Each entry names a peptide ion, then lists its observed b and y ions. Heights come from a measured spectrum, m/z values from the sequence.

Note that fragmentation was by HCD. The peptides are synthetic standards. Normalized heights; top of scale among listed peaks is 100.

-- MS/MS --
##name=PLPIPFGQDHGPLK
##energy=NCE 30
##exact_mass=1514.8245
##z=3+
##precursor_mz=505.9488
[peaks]
147.113 [7] y_1
211.144 [39] b_2
260.197 [2] y_2
357.250 [1] y_3
414.271 [3] y_4
421.281 [2] b_4
426.222 [2] y_8 2+
499.756 [4] y_9 2+
548.283 [100] y_10 2+
551.330 [6] y_5
604.825 [5] y_11 2+
653.351 [12] y_12 2+
666.357 [3] y_6
709.893 [2] y_13 2+
851.437 [8] y_8
998.505 [5] y_9
1095.558 [26] y_10

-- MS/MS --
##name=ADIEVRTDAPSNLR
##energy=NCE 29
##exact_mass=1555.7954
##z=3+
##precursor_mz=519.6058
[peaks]
175.119 [3] y_1
187.071 [21] b_2
288.203 [1] y_2
293.669 [29] y_5 2+
300.155 [5] b_3
329.188 [2] y_6 2+
342.687 [1] b_6 2+
393.211 [1] b_7 2+
402.246 [2] y_3
429.198 [2] b_4
437.225 [1] y_8 2+
450.725 [1] b_8 2+
486.243 [1] b_9 2+
489.278 [9] y_4
515.275 [12] y_9 2+
528.266 [1] b_5
534.770 [1] b_10 2+
564.810 [63] y_10 2+
586.331 [21] y_5
629.331 [100] y_11 2+
657.368 [9] y_6
684.367 [1] b_6
685.873 [70] y_12 2+
743.386 [29] y_13 2+
772.395 [1] y_7
785.415 [3] b_7
873.442 [1] y_8
900.442 [3] b_8
971.479 [3] b_9

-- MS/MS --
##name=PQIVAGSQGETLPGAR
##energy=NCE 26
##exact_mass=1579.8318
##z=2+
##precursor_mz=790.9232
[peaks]
175.119 [7] y_1
226.119 [100] b_2
303.178 [3] y_3
339.203 [78] b_3
400.230 [51] y_4
438.271 [36] b_4
509.308 [18] b_5
513.314 [5] y_5
566.330 [5] b_6
572.291 [3] y_12 2+
614.362 [9] y_6
653.362 [3] b_7
678.367 [2] y_14 2+
742.397 [3] y_15 2+
743.405 [4] y_7
781.420 [5] b_8
800.426 [19] y_8
928.485 [12] y_9
967.484 [2] b_10
1015.517 [13] y_10
1072.538 [50] y_11
1143.575 [56] y_12
1181.616 [6] b_12
1242.644 [37] y_13
1355.728 [25] y_14

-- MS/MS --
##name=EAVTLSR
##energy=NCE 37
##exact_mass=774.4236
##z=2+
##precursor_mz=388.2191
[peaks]
175.119 [43] y_1
201.087 [16] b_2
262.151 [38] y_2
375.235 [39] y_3
476.283 [100] y_4
575.351 [27] y_5
646.388 [5] y_6

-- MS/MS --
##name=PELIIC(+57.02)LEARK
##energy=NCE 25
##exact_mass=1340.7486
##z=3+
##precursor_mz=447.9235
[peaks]
147.113 [4] y_1
187.629 [4] y_3 2+
227.103 [34] b_2
252.150 [4] y_4 2+
303.214 [1] y_2
308.692 [12] y_5 2+
340.187 [25] b_3
374.251 [29] y_3
388.708 [26] y_6 2+
445.250 [29] y_7 2+
453.271 [48] b_4
501.792 [29] y_8 2+
503.294 [69] y_4
558.334 [100] y_9 2+
566.355 [33] b_5
616.378 [56] y_5
622.855 [75] y_10 2+
726.385 [16] b_6
776.408 [41] y_6
839.470 [1] b_7
889.492 [17] y_7
1002.576 [3] y_8

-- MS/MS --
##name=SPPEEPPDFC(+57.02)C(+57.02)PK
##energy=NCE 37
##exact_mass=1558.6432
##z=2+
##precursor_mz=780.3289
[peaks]
147.113 [16] y_1
185.092 [61] b_2
244.166 [25] y_2
404.196 [18] y_3
510.717 [18] y_8 2+
711.295 [27] y_5
923.375 [29] y_7
1020.428 [100] y_8
1278.513 [12] y_10
1375.566 [21] y_11

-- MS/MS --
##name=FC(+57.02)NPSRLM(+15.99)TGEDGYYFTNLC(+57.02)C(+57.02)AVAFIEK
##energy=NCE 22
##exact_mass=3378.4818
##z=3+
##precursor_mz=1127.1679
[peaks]
147.113 [16] y_1
276.155 [43] y_2
389.239 [64] y_3
536.308 [53] y_4
607.345 [87] y_5
706.413 [10] y_6
822.843 [34] b_14 2+
868.413 [20] y_14 2+
904.374 [36] b_15 2+
937.481 [57] y_8
977.909 [19] b_16 2+
1022.455 [16] b_8
1097.512 [100] y_9
1141.996 [20] b_19 2+
1180.524 [17] b_10
1210.596 [17] y_10
1324.639 [45] y_11
1425.687 [48] y_12
1572.755 [15] y_13

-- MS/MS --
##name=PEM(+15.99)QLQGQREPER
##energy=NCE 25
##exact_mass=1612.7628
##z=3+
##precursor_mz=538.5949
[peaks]
175.119 [11] y_1
227.103 [31] b_2
343.683 [1] y_5 2+
374.138 [9] b_3
401.214 [7] y_3
407.712 [1] y_6 2+
436.223 [13] y_7 2+
500.252 [18] y_8 2+
502.197 [4] b_4
542.764 [3] b_9 2+
556.794 [19] y_9 2+
607.285 [11] b_10 2+
615.281 [4] b_5
620.823 [30] y_10 2+
694.341 [100] y_11 2+
720.333 [12] b_12 2+
743.339 [2] b_6
758.862 [57] y_12 2+

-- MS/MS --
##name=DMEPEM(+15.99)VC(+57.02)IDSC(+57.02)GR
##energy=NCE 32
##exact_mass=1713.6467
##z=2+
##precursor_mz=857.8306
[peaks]
175.119 [9] y_1
232.140 [6] y_2
247.075 [30] b_2
376.117 [7] b_3
392.171 [9] y_3
479.203 [46] y_4
557.228 [4] y_9 2+
594.230 [39] y_5
602.213 [2] b_5
670.276 [83] y_11 2+
707.314 [27] y_6
749.248 [2] b_6
867.345 [100] y_7
966.413 [49] y_8
1113.449 [18] y_9
1242.491 [10] y_10
1339.544 [29] y_11
1468.587 [2] y_12